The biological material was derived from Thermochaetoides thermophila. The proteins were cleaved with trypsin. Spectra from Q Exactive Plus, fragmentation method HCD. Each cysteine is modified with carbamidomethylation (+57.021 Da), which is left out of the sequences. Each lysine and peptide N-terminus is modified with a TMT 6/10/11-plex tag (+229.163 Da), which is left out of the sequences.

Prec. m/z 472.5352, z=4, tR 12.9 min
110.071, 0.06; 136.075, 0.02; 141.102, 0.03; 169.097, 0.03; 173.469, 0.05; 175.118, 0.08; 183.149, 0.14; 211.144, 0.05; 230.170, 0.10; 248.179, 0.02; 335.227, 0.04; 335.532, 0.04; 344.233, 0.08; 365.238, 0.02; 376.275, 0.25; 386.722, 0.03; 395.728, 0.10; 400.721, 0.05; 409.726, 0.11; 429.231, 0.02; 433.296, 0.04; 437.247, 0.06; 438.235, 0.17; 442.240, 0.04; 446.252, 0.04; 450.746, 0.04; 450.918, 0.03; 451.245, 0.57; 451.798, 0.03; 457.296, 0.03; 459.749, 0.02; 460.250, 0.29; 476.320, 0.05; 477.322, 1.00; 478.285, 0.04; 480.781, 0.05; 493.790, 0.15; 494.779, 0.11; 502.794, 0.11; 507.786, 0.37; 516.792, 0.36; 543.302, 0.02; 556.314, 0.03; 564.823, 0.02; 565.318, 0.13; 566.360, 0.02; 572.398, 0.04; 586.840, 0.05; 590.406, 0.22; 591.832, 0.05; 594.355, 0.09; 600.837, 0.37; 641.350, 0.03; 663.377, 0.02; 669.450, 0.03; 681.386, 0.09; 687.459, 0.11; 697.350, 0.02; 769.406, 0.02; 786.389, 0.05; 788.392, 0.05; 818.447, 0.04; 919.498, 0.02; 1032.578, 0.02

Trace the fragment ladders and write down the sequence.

Neutral precursor mass: 1886.112 Da, from m/z 472.5352 at charge 4+.

y ladder, starting at 19.018 for water plus a proton, read from the C-terminus:
y1 376.275: +357.257 = K(+229.16)
y2 477.322: +101.047 = T
y3 590.406: +113.084 = L/I
y4 687.459: +97.053 = P
Step from the last y ion to MH+: 1199.66 = a gap, left open

Reading the b ions from the N-terminus, with a proton (1.007) as the start:
b2 457.296: +456.289 = a gap (could be A + R, or L/I + N, or Q + V, after taking off the terminal +229.16, in either order)
b3 594.355: +137.059 = H
b4 681.386: +87.031 = S
b5 818.447: +137.061 = H
b6 919.498: +101.051 = T
b7 1032.578: +113.080 = L/I

Joining the ladders at b 1032.578 and y 687.459: 168.09 = a gap (could be A + P, in either order)

From these steps alone: [gap 456.289]HSHTL[gap 168.09]PLTK. Each L may be isoleucine.

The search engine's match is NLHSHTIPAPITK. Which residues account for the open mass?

456.289: [+229.1629]-NL, 456.290 by calculation
168.09: PA, 168.090 by calculation
Whole peptide: calculated 1886.114 Da, measured 1886.112.

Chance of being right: 99%
Fragment matches: 376.275 [y1 +K], 477.322 [y2 +T], 590.406 [y3 +I], 687.459 [y4 +P], 344.233 [y4++], 457.296 [b2 +NL], 594.355 [b3 +H], 681.386 [b4 +S], 818.447 [b5 +H], 409.726 [b5++], 919.498 [b6 +T], 460.250 [b6++], 1032.578 [b7 +I], 516.792 [b7++], 565.318 [b8++ +P], 600.837 [b9++ +A], 572.398 [y3-H2O], 669.450 [y4-H2O], 335.227 [y4-H2O++], 663.377 [b4-H2O], 400.721 [b5-H2O++], 451.245 [b6-H2O++], 507.786 [b7-H2O++], 556.314 [b8-H2O++], 591.832 [b9-H2O++], 566.360 [a3], 141.102 [int. PA-CO], 169.097 [int. PA], 183.149 [int. IP-CO], 211.144 [int. IP], 110.071 [imm H], 230.170 [tag ion]